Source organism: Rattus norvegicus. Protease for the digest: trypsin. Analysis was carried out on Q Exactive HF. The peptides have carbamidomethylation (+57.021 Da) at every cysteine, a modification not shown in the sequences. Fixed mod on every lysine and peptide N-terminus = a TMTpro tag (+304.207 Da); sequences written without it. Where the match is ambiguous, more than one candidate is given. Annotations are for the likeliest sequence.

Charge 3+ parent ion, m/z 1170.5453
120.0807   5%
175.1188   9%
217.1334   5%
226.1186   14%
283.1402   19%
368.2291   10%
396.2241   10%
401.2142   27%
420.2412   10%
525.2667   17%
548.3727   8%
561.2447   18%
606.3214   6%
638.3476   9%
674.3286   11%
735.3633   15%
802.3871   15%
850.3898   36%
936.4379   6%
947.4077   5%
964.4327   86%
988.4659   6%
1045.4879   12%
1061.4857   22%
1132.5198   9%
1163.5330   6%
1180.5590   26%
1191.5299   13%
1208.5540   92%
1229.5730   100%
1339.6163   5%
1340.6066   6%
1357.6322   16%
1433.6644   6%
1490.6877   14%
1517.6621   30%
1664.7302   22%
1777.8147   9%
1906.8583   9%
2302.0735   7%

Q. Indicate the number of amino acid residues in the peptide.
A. Residue count: 26.

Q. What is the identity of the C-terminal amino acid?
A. R (arginine).

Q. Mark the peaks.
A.
m/z 175.1188: y1 +R
m/z 401.2142: y3 +PE
m/z 561.2447: y4 +C
m/z 674.3286: y5 +L
m/z 802.3871: y6 +Q
m/z 988.4659: y7 +W
m/z 1045.4879: y8 +G
m/z 1132.5198: y9 +S
m/z 1229.5730: y10 +P
m/z 1357.6322: y11 +Q
m/z 1517.6621: y12 +C
m/z 1664.7302: y13 +F
m/z 1777.8147: y14 +L
m/z 1906.8583: y15 +E
m/z 2302.0735: y19
m/z 420.2412: b1 +D
m/z 606.3214: b2 +W
m/z 735.3633: b3 +E
m/z 850.3898: b4 +D
m/z 964.4327: b5 +N
m/z 1061.4857: b6 +P
m/z 1208.5540: b7 +F
m/z 1433.6644: b9 +PQ
m/z 1490.6877: b10 +G
m/z 1339.6163: y11-H2O
m/z 1340.6066: y11-NH3
m/z 947.4077: b5-NH3
m/z 1191.5299: b7-NH3
m/z 936.4379: a5
m/z 1180.5590: a7
m/z 226.1186: internal-PQ
m/z 283.1402: internal-PQG
m/z 396.2241: internal-PQGI
m/z 525.2667: internal-PQGIE
m/z 638.3476: internal-PQGIEL
m/z 120.0807: imm F

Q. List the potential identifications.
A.
* DWEDNPFPQGIELFCQPSGWQLCPER (prob. 0.99)

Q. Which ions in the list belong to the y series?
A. y1, y3, y4, y5, y6, y7, y8, y9, y10, y11, y12, y13, y14, y15 and y19.

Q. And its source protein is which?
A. SET binding factor 1 (Sbf1, M0RAP5), residues 35 to 60.

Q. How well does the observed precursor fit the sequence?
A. The calculated m/z comes out at 1170.5453, for an error of 0.0 ppm.

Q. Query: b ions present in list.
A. b1, b2, b3, b4, b5, b6, b7, b9 and b10.